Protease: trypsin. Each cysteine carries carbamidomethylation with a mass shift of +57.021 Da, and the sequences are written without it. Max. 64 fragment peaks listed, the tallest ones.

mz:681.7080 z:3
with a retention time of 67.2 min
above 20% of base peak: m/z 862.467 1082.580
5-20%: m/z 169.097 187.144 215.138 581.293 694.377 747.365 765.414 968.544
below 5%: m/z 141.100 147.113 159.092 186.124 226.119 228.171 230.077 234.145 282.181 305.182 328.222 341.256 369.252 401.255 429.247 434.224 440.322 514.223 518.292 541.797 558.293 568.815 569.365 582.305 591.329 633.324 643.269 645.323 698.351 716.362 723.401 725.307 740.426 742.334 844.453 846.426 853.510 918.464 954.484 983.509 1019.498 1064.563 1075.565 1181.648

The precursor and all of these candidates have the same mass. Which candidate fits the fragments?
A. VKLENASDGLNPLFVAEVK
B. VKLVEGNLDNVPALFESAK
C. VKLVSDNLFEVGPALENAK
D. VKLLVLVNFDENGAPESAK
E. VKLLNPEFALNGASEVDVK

Final answer: B, VKLVEGNLDNVPALFESAK.

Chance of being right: 99%
Fragment assignments: 862.467 -> y8, 1082.580 -> b10, 765.414 -> y7, 694.377 -> y6, 581.293 -> y5, 968.544 -> b9, 169.097 -> internal PA, 305.182 -> y3, 1181.648 -> b11, 1064.563 -> b10-H2O, 282.181 -> internal PAL, 558.293 -> internal PALFE, 434.224 -> y4, 740.426 -> b7, 645.323 -> internal PALFES, 440.322 -> b4, 341.256 -> b3, 844.453 -> y8-H2O, 853.510 -> b8, 228.171 -> b2, 147.113 -> y1, 569.365 -> b5, 230.077 -> internal DN, 591.329 -> b11++, 723.401 -> b7-NH3, 541.797 -> b10++, 429.247 -> internal PALF, 1075.565 -> y10